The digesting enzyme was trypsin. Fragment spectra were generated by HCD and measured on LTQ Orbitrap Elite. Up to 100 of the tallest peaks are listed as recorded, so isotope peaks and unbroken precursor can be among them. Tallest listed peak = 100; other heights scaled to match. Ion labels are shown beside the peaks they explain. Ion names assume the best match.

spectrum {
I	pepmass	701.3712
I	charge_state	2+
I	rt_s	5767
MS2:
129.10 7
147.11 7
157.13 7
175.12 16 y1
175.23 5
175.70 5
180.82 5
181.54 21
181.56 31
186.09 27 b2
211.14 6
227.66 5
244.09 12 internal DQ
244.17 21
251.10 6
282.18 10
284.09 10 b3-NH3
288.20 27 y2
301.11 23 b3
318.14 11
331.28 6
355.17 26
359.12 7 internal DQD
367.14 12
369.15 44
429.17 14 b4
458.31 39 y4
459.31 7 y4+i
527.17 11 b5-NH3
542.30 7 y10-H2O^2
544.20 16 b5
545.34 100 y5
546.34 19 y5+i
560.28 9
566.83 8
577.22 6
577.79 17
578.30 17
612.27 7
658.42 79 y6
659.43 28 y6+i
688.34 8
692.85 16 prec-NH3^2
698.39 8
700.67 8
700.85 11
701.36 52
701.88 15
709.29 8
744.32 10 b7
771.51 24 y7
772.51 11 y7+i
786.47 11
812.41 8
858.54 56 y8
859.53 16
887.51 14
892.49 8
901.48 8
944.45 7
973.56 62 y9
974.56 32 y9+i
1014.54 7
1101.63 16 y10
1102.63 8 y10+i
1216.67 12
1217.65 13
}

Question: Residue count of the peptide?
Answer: Its length is 13 residues.

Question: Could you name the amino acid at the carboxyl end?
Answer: Arginine, symbol R.

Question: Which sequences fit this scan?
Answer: ANDQDSLISGILR (confident, 99%)

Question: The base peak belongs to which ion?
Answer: The peak at m/z 545.34 belongs to y5, i.e. the last 5 residues (SGILR), charge 1+.